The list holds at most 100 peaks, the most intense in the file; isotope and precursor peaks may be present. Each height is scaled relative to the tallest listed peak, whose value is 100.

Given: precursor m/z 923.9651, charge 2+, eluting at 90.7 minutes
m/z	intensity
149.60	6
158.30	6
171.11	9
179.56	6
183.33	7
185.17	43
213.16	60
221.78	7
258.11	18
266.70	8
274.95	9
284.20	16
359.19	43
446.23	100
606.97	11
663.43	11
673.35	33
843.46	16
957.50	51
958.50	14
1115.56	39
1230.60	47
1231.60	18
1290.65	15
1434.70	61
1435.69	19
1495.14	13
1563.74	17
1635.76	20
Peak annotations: 359.19 y3 +PDK, 446.23 y4 +S, 673.35 y6 +NI, 843.46 y8 +GI, 957.50 y9 +N, 1115.56 y11 +SA, 1230.60 y12 +D, 1434.70 y14 +GF, 1563.74 y15 +E, 213.16 b2 +LV, 284.20 b3 +A, 185.17 a2, 171.11 internal VA, 258.11 internal AEG, 958.50 y9 M+1, 1231.60 y12 M+1, 1435.69 y14 M+1
Sequence: LVAEGFDSANGINISPDK [0.99]
Elemental formula: C80H127N21O29; Precursor mass error: +2.6 ppm; Intensity explained: 84%; Bond coverage: 10 of 17; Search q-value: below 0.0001; Order taken from the database: L1-V2, G5-F6, S8-A9, G11-I12, N13-I14, P16-K18

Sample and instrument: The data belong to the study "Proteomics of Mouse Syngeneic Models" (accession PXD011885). The specimen is from Mus musculus. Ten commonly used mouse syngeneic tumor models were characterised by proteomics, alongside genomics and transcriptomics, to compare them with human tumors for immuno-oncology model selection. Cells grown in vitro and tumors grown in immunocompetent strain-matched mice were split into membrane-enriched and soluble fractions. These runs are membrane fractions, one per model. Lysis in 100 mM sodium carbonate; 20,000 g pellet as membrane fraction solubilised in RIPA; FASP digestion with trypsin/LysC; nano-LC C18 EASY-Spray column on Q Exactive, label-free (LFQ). Proteins were subjected to digestion with trypsin. Acquisition details: instrument Q Exactive, fragmentation HCD.